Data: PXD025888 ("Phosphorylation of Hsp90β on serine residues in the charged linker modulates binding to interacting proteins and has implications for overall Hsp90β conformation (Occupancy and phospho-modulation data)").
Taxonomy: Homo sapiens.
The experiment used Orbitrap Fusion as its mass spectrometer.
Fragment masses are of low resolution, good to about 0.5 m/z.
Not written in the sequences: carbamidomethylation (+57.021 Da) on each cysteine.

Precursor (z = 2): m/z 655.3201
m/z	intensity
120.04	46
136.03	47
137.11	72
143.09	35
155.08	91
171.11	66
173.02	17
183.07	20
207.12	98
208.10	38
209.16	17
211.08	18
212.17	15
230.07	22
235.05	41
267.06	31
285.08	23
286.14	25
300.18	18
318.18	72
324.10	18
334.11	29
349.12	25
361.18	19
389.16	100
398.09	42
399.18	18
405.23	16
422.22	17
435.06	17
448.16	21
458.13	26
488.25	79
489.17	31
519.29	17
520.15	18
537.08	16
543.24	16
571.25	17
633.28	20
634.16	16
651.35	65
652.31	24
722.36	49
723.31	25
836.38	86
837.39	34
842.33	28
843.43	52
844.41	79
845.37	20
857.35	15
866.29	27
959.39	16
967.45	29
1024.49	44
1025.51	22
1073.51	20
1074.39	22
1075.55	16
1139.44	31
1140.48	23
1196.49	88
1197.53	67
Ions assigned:
mz,ion
155.08,y1
318.18,y2
389.16,y3
488.25,y4
651.35,y5
722.36,y6
836.38,y7
967.45,y8
1024.49,y9
1139.44,y10
1196.49,y11
171.11,b2
286.14,b3
137.11,y1-H2O
300.18,y2-H2O
633.28,y5-H2O
571.25,b6-NH3
143.09,a2
136.03,immonium Y
489.17,y4 iso1
652.31,y5 iso1
723.31,y6 iso1
837.39,y7 iso1
1025.51,y9 iso1
1140.48,y10 iso1
1197.53,y11 iso1
Likeliest peptide: IGDGMNAYVAYK(+8.01)
Estimated probability: 0.99
PTMs: a heavy SILAC label on K12 | Chemical formula: C52[13C]6H88N12[15N]2O18S | Theoretical neutral mass: 1308.6264 Da | Mass error: -0.6 ppm | Explained intensity: 55% | Bond coverage: 11 of 11 | From protein: Sorting nexin-1 (SNX1, Q13596) | Location: 155-166 | Residues the ladder does not order: none